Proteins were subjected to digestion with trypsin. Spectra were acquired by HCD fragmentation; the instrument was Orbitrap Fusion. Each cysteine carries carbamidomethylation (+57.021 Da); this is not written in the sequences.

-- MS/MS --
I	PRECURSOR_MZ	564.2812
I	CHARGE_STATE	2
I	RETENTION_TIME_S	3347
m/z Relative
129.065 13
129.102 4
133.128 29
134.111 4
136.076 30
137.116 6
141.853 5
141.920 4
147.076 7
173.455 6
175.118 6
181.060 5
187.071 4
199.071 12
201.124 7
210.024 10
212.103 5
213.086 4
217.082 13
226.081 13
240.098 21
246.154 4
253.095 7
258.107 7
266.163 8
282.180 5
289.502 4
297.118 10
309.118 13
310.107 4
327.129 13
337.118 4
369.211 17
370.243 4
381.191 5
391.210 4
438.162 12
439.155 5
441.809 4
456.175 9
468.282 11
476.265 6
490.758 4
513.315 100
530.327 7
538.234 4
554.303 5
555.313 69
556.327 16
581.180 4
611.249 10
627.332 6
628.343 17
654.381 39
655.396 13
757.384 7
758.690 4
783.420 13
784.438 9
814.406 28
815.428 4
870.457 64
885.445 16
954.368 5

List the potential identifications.
EQSEVSVSPR[+10.0083], probability 0.99

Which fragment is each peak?
y2: 282.18
y3: 369.21
y4: 468.28
y5: 555.31
y6: 654.38
y7: 783.42
y8: 870.46
b2: 258.11
y9-18^2: 490.76
b2-18: 240.10
b3-18: 327.13
b4-18: 456.18

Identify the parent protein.
Arginine/serine-rich coiled-coil protein 2 (RSRC2, Q7L4I2), residues 25 to 34.